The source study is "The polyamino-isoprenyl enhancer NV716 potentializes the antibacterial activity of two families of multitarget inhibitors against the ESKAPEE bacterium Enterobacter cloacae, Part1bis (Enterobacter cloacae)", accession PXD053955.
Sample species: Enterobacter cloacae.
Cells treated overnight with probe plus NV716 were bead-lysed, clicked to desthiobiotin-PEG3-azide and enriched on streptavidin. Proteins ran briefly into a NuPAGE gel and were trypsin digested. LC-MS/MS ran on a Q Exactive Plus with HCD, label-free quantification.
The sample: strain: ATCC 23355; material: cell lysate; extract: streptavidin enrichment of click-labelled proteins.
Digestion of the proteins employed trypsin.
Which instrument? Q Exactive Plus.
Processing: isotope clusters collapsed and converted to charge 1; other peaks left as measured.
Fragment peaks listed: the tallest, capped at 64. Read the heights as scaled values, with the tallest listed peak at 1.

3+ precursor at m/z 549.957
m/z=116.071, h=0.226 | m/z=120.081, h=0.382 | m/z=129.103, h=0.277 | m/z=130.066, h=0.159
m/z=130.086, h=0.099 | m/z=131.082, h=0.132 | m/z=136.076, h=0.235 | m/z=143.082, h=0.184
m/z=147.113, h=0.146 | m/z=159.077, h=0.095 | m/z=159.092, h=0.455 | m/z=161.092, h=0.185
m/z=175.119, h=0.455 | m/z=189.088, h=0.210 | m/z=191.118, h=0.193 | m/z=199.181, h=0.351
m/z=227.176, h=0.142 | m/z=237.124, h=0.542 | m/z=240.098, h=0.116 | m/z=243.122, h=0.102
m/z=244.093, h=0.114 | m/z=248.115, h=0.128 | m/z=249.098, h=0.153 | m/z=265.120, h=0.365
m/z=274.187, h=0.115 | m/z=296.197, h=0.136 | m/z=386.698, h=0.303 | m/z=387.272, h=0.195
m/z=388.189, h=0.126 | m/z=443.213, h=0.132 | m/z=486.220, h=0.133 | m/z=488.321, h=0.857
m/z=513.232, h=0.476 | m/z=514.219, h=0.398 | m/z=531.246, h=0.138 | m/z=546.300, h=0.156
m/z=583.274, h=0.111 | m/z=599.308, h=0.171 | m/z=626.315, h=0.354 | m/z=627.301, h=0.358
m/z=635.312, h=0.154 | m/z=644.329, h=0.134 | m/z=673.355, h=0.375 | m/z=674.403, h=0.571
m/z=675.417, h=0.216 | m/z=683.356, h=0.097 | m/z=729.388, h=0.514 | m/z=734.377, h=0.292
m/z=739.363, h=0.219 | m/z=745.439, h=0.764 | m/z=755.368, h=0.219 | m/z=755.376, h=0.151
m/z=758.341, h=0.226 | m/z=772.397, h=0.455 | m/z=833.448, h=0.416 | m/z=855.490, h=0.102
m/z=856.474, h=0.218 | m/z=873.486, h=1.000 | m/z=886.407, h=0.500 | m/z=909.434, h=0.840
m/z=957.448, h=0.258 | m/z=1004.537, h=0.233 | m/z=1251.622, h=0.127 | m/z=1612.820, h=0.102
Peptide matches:
* QHQHLMQAWTIVR - 0.99
Mods: none
Intensity explained: 47%
Protein's organism: Enterobacter cloacae
Neutral mass: 1646.849 Da
Residues whose order the peaks leave open: Q1-H4
Peak identities:
  175.119 y1
  274.187 y2
  387.272 y3
  488.321 y4
  674.403 y5
  745.439 y6
  873.486 y7
  1004.537 y8
  531.246 b4
  644.329 b5
  388.189 b6(2+)
  855.490 y7-18
  856.474 y7-17
  683.356 y11-17(2+)
  248.115 b2-18
  249.098 b2-17
  513.232 b4-18
  514.219 b4-17
  626.315 b5-18
  627.301 b5-17
  758.341 b6-17
  886.407 b7-17
  443.213 b7-18(2+)
  957.448 b8-17
  159.092 imm(W)